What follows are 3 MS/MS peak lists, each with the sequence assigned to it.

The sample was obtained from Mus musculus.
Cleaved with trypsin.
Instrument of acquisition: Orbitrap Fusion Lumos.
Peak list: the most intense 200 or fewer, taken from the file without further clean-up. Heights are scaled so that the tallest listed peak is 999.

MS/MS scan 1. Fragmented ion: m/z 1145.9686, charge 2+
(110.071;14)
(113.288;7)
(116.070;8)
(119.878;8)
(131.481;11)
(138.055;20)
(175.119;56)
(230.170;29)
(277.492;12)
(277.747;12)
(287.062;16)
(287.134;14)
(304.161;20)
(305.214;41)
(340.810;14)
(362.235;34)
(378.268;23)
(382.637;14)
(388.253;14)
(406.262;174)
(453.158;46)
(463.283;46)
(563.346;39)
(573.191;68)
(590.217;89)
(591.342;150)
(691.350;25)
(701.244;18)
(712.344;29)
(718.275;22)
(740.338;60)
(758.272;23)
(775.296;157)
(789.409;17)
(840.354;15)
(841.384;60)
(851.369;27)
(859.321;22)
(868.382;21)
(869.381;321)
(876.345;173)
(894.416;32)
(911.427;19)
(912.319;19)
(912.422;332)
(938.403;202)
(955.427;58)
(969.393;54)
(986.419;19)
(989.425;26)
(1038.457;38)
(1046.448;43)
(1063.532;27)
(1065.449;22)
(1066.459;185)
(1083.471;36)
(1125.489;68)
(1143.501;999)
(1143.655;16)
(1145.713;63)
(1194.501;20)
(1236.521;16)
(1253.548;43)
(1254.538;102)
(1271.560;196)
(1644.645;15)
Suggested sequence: [+304.2071]-TGQC[+45.9877]EC[+45.9877]QPGITGQHC[+45.9877]ER via the M+2 peak 0.90
Annotated peaks: 175.119 is y1+ +R, 304.161 is y2+ +E, 453.158 is y3+ +C[+45.9877], 590.217 is y4+ +H, 718.275 is y5+ +Q, 775.296 is y6+ +G, 876.345 is y7+ +T, 989.425 is y8+ +I, 1046.448 is y9+ +G, 1143.501 is y10+ +P, 1271.560 is y11+ +Q, 406.262 is b1+ +[+304.2071]-T, 463.283 is b2+ +G, 591.342 is b3+ +Q, 740.338 is b4+ +C[+45.9877], 869.381 is b5+ +E, 287.134 is y2-NH3+, 573.191 is y4-NH3+, 701.244 is y5-NH3+, 758.272 is y6-NH3+, 859.321 is y7-NH3+, 1125.489 is y10-H2O+, 1253.548 is y11-H2O+, 1254.538 is y11-NH3+, 851.369 is b5-H2O+, 378.268 is a1+, 563.346 is a3+, 712.344 is a4+, 841.384 is a5+, 287.062 is internal-HC[+45.9877], 110.071 is imm. H, 305.214 is tag ion

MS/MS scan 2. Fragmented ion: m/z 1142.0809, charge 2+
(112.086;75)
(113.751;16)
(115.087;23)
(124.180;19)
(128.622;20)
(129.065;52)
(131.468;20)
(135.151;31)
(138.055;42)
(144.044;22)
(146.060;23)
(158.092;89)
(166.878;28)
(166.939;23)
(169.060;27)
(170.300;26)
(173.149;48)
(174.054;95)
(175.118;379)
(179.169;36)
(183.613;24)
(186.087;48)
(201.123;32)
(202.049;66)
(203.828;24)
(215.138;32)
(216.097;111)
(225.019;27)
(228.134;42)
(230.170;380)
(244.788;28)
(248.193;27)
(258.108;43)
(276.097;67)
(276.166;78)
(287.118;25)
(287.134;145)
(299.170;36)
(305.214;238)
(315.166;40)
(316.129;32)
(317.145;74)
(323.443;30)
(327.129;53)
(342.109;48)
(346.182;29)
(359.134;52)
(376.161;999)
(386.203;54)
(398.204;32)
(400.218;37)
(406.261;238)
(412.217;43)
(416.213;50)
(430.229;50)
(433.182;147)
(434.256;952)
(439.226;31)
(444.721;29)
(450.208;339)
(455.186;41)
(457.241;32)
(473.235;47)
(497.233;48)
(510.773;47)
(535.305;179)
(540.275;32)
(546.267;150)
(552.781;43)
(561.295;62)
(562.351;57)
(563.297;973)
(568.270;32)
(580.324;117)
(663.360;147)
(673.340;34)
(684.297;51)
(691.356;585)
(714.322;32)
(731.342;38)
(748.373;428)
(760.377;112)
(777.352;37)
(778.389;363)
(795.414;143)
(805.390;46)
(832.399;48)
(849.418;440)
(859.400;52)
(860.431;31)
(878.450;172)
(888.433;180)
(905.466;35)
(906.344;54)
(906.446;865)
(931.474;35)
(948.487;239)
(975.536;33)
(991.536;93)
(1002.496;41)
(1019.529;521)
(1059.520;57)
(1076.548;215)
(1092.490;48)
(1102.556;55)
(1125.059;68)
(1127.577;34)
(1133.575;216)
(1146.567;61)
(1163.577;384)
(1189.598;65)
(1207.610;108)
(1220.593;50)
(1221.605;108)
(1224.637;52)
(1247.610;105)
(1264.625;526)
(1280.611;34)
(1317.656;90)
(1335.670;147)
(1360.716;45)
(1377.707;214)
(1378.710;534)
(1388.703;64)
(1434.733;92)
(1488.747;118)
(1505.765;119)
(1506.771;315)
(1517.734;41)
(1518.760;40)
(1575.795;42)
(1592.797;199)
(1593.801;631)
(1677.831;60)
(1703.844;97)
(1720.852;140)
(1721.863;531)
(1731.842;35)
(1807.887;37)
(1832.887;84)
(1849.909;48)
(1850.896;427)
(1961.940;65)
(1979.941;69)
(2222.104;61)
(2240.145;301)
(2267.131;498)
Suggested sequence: [+304.2071]-EEQSQITSQVTGQIGW[+31.9898]R 0.90
Order taken from the database: G15-W16
Annotated peaks: 175.118 is y1+ +R, 450.208 is y3+ +GW[+31.9898], 748.373 is y6+ +GQI, 849.418 is y7+ +T, 948.487 is y8+ +V, 1076.548 is y9+ +Q, 1163.577 is y10+ +S, 1264.625 is y11+ +T, 1377.707 is y12+ +I, 1505.765 is y13+ +Q, 1849.909 is y16+ +EQS, 434.256 is b1+ +[+304.2071]-E, 563.297 is b2+ +E, 691.356 is b3+ +Q, 778.389 is b4+ +S, 906.446 is b5+ +Q, 1019.529 is b6+ +I, 1207.610 is b8+ +TS, 1335.670 is b9+ +Q, 1434.733 is b10+ +V, 1592.797 is b12+ +TG, 1720.852 is b13+ +Q, 158.092 is y1-NH3+, 376.161 is y2-NH3+, 433.182 is y3-NH3+, 546.267 is y4-NH3+, 731.342 is y6-NH3+, 832.399 is y7-NH3+, 1059.520 is y9-NH3+, 1488.747 is y13-NH3+, 1832.887 is y16-NH3+, 673.340 is b3-H2O+, 760.377 is b4-H2O+, 888.433 is b5-H2O+, 1002.496 is b6-NH3+, 1102.556 is b7-H2O+, 1189.598 is b8-H2O+, 1317.656 is b9-H2O+, 1518.760 is b11-NH3+, 1703.844 is b13-NH3+, 406.261 is a1+, 535.305 is a2+, 663.360 is a3+, 878.450 is a5+, 991.536 is a6+, 186.087 is internal-GQ, 201.123 is internal-VT, 215.138 is internal-IT, 216.097 is internal-QS, 228.134 is internal-QV, 258.108 is internal-EQ, 276.097 is internal-GW[+31.9898], 287.134 is internal-TGQ, 299.170 is internal-GQI, 315.166 is internal-SQV, 317.145 is internal-TSQ, 386.203 is internal-QVTG, 400.218 is internal-TGQI, 416.213 is internal-TSQV, 430.229 is internal-SQIT, 457.241 is internal-QSQI, 112.086 is imm. R-NH3, 305.214 is tag ion, 135.151 is reporter

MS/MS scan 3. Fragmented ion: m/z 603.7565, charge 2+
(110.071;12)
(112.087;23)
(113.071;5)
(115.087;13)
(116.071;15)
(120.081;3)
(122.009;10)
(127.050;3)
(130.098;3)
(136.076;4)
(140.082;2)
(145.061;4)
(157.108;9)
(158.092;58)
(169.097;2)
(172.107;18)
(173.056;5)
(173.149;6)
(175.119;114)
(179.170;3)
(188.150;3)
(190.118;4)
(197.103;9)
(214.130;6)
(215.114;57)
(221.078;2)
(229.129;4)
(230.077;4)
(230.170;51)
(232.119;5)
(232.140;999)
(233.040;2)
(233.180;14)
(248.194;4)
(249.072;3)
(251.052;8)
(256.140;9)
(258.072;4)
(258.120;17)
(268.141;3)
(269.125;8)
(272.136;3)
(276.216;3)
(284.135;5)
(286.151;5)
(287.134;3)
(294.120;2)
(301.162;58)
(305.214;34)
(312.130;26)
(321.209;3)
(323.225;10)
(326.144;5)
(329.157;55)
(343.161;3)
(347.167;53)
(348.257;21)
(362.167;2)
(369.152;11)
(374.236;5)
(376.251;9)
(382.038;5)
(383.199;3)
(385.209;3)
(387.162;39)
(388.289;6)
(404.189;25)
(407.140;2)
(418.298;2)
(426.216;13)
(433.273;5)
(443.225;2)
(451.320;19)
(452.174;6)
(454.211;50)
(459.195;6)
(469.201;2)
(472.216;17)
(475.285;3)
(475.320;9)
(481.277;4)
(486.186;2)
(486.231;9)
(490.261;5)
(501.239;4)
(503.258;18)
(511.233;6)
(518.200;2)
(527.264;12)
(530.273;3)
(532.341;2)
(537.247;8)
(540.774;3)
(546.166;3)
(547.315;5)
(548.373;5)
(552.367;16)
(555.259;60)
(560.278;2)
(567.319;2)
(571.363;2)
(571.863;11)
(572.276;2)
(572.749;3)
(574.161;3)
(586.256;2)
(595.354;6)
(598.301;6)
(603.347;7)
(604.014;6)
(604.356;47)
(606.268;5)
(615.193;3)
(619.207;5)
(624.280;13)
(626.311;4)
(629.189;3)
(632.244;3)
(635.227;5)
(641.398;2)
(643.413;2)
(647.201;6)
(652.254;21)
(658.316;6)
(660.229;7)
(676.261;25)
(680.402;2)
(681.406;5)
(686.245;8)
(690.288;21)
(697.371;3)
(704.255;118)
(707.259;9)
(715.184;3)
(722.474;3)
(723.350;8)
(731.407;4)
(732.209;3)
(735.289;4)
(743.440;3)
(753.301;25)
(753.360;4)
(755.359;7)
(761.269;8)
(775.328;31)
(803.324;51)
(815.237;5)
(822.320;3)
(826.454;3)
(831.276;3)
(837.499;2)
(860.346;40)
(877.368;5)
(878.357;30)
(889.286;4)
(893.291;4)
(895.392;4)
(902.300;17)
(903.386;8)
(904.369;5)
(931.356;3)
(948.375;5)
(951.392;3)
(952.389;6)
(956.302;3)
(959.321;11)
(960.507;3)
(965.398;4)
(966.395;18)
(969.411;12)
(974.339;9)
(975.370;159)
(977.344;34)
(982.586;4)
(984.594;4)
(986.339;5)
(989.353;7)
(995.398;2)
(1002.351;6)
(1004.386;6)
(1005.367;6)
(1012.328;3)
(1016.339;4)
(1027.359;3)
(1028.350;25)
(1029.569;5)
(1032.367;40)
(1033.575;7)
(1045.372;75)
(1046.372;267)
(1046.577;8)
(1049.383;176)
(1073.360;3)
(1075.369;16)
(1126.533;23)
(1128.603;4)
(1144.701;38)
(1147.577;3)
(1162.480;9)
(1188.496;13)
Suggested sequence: [+304.2071]-C[+45.9877]TC[+45.9877]VGN[+0.9840]GR 0.90
Annotated peaks: 175.119 is y1+ +R, 232.140 is y2+ +G, 347.167 is y3+ +N[+0.9840], 404.189 is y4+ +G, 503.258 is y5+ +V, 652.254 is y6+ +C[+45.9877], 753.301 is y7+ +T, 454.211 is b1+ +[+304.2071]-C[+45.9877], 555.259 is b2+ +T, 704.255 is b3+ +C[+45.9877], 803.324 is b4+ +V, 860.346 is b5+ +G, 975.370 is b6+ +N[+0.9840], 157.108 is y1-H2O+, 158.092 is y1-NH3+, 214.130 is y2-H2O+, 215.114 is y2-NH3+, 329.157 is y3-H2O+, 387.162 is y4-NH3+, 486.231 is y5-NH3+, 635.227 is y6-NH3+, 735.289 is y7-H2O+, 537.247 is b2-H2O+, 686.245 is b3-H2O+, 426.216 is a1+, 527.264 is a2+, 676.261 is a3+, 775.328 is a4+, 145.061 is internal-GN[+0.9840]-CO, 173.056 is internal-GN[+0.9840], 221.078 is internal-C[+45.9877]V-CO, 230.077 is internal-GN[+0.9840]G, 233.040 is internal-TC[+45.9877]-H2O, 249.072 is internal-C[+45.9877]V, 251.052 is internal-TC[+45.9877], 407.140 is internal-TC[+45.9877]VG, 112.087 is imm. R-NH3, 305.214 is tag ion